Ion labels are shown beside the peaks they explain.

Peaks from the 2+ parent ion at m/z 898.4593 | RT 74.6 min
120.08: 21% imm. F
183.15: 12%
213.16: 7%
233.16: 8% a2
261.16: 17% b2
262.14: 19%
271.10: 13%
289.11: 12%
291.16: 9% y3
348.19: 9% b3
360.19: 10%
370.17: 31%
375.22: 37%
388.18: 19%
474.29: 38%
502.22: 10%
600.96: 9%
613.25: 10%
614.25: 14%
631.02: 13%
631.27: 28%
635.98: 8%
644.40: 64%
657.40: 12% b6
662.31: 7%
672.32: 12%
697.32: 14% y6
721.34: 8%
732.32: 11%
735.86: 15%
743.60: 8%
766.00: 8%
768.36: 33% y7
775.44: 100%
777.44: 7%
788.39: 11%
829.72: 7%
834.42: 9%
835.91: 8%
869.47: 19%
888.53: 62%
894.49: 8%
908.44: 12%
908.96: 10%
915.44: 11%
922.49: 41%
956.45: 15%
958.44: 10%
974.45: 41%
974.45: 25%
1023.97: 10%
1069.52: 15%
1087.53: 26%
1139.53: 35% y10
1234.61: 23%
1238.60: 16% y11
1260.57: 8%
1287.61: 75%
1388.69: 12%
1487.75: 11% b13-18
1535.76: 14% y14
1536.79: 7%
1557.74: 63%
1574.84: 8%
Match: FLSPIVEELANEYSGK (high, 90%)
Formula: C82H126N18O27; Monoisotopic mass: 1794.9040 Da; Matched intensity: 16%; Cleavages seen: 7 of 15; Protein: Thiol-disulfide isomerase or thioredoxin (CPM_0859, A0A1N5UA86); Species: Cuniculiplasma divulgatum; Residues whose order the peaks leave open: F1-L2, P4-I5, E7-L9, N11-Y13, S14-K16

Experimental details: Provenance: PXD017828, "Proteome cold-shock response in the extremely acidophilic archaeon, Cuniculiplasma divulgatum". The analysed material came from Cuniculiplasma divulgatum. Recorded for this sample: strain: S5 (JCM 30642T); material: cells; medium: modified DSMZ medium 88. The proteins underwent trypsin digestion.